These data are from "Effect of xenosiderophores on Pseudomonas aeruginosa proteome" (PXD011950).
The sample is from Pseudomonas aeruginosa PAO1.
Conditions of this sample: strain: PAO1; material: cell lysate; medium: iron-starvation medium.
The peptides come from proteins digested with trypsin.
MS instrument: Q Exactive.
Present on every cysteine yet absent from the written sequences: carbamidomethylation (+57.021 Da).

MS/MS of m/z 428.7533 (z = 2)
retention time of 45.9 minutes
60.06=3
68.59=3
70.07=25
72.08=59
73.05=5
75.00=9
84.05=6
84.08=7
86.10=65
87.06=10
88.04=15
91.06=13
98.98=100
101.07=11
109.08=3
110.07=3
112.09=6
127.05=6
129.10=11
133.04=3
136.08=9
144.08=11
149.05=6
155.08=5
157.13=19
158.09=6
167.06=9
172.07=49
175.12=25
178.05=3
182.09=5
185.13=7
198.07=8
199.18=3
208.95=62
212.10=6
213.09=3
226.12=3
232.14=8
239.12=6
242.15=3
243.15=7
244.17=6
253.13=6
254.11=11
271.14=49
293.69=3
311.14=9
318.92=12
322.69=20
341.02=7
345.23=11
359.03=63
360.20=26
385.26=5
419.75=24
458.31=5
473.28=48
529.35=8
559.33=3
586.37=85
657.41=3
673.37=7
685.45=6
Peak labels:
72.08  immonium V
84.05  immonium Q-NH3
86.10  immonium L/I
87.06  a(1)
101.07  immonium Q
112.09  immonium R-NH3
144.08  a(2)
158.09  y(1)-NH3
172.07  b(2)
175.12  y(1)
232.14  y(2)
242.15  int LQ
243.15  a(3)
253.13  b(3)-H2O
254.11  b(3)-NH3
271.14  b(3)
293.69  y(5)²⁺
360.20  y(3)
419.75  prec-H2O²⁺
473.28  y(4)
586.37  y(5)
Suggested sequence: NGVILQGR, 99%
Formula: C36H65N13O11
Monoisotopic mass: 855.4926 Da
Explained intensity: 50%
Backbone bonds with an ion: 6 of 7
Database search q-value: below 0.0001